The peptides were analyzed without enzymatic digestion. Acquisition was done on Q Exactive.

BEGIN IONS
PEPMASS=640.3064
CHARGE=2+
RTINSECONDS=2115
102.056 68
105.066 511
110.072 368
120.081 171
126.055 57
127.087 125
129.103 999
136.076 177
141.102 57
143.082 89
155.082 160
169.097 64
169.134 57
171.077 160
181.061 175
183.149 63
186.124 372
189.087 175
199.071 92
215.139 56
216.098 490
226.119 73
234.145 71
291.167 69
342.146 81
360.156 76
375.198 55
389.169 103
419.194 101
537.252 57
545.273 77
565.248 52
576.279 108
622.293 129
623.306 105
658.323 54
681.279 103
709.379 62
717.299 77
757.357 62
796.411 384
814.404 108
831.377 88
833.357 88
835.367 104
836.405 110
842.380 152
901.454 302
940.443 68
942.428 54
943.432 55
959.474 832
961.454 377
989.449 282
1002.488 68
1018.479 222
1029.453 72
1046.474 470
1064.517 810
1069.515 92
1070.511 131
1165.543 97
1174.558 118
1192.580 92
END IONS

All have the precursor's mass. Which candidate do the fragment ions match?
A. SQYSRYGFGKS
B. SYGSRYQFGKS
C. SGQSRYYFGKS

The answer is SQYSRYGFGKS, option A.

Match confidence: 99%
Interpreted peaks: 234.145 [y2]; 291.167 [y3]; 658.323 [y6]; 901.454 [y8]; 1064.517 [y9]; 1192.580 [y10]; 216.098 [b2]; 622.293 [b5]; 842.380 [b7]; 989.449 [b8]; 1046.474 [b9]; 1174.558 [b10]; 796.411 [y7-H2O]; 199.071 [b2-NH3]; 1029.453 [b9-NH3]; 961.454 [a8]; 1018.479 [a9]; 120.081 [F immonium]; 136.076 [Y immonium]